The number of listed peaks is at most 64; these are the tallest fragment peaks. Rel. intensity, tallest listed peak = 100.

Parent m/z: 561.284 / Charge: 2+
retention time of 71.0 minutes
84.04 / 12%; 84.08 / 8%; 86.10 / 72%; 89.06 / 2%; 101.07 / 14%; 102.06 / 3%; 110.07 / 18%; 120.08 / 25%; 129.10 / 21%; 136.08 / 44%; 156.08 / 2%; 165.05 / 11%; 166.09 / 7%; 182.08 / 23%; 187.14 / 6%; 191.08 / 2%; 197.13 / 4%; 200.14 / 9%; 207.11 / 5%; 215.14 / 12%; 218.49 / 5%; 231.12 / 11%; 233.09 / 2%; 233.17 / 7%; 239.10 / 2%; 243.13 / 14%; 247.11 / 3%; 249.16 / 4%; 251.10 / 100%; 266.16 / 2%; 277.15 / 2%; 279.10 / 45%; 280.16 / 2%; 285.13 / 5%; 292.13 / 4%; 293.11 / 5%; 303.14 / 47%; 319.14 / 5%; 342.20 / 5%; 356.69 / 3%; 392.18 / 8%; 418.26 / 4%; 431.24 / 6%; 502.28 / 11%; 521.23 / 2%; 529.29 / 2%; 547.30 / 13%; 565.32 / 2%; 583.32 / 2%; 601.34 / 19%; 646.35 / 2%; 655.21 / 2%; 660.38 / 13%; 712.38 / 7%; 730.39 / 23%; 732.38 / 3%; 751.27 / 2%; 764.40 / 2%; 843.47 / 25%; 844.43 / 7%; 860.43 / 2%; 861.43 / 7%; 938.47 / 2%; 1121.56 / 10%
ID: DYLEVAKHF
Reliability: 0.99
Mods: none
Formula: C53H76N12O15
Calculated mass: 1120.5553 Da
Bond coverage: 7 of 8
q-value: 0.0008
Source protein: Cyclic AMP-dependent transcription factor ATF-4 (ATF4, P18848)
Residues: 36-44
Measured neutral mass: 1120.553 Da
Ion assignments: [(84.04, "imm(E-18)"), (84.08, "imm(K-17)"), (86.10, "imm(L/I)"), (102.06, "imm(E)"), (110.07, "imm(H)"), (120.08, "imm(F)"), (136.08, "imm(Y)"), (166.09, "y1"), (200.14, "AK internal"), (243.13, "y4-17^2"), (249.16, "YL-28 internal"), (251.10, "a2"), (266.16, "KH internal"), (277.15, "YL internal"), (279.10, "b2"), (285.13, "y2-18"), (303.14, "y2"), (342.20, "LEV internal"), (356.69, "y6-18^2"), (392.18, "b3"), (431.24, "y3"), (502.28, "y4"), (521.23, "b4"), (601.34, "y5"), (712.38, "y6-18"), (730.39, "y6"), (843.47, "y7"), (938.47, "b8-18"), (1121.56, "parent")]

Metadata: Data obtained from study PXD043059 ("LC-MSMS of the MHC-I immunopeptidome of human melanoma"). Species: Homo sapiens. Conditions of this sample: extract: MHC class I immunoprecipitated peptides. Protease treatment was omitted before the peptides were measured. The data come from orbitrap.